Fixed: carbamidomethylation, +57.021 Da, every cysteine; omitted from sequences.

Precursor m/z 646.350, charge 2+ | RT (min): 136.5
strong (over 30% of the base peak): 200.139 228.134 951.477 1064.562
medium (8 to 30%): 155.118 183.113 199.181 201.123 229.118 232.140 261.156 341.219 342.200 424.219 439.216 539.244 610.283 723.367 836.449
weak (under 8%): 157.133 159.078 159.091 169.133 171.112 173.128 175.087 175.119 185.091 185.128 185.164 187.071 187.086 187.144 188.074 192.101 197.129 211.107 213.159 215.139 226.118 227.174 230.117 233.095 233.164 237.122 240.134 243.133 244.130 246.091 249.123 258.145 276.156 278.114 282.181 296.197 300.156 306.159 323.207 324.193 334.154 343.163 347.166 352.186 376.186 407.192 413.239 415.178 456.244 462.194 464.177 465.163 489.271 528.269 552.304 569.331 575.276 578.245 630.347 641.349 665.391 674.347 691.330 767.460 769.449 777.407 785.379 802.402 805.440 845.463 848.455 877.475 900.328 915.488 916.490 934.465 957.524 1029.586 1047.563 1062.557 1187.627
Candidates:
1. NLIDLIADYNK - 99%
Taxon: Aquifex aeolicus | Neutral mass: 1290.685 Da | Cleavage: one end was not made by the enzyme
Peak identities: 200.14 a2; 228.13 b2; 951.48 y8; 1064.56 y9; 610.28 y5; 341.22 b3; 723.37 y6; 229.12 internal ID; 836.45 y7; 424.22 y3; 201.12 internal ID-CO; 261.16 y2; 342.20 internal LID; 539.24 y4; 439.22 b4-NH3; 199.18 internal LI-CO; 456.24 b4; 227.17 internal LI; 300.16 internal IAD; 324.19 b3-NH3; 413.24 internal DLIA; 244.13 y2-NH3; 552.30 b5-NH3; 185.13 internal IA; 157.13 internal IA-CO; 665.39 b6-NH3; 407.19 y3-NH3; 278.11 internal YN; 569.33 b5; 464.18 internal ADYN; 323.21 b3-H2O; 211.11 b2-NH3; 187.07 internal AD

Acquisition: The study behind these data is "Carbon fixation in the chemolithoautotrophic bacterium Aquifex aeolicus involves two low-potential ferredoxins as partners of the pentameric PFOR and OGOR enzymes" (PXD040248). Material from Aquifex aeolicus was analysed. Sample details: strain: VF5; material: cells; medium: SME mineral medium with thiosulfate under H2/CO2; time: late exponential phase; extract: total protein extract (5% SDS), S-Trap digestion. The digestion used trypsin. Tandem mass spectra were obtained on Q Exactive by means of HCD fragmentation.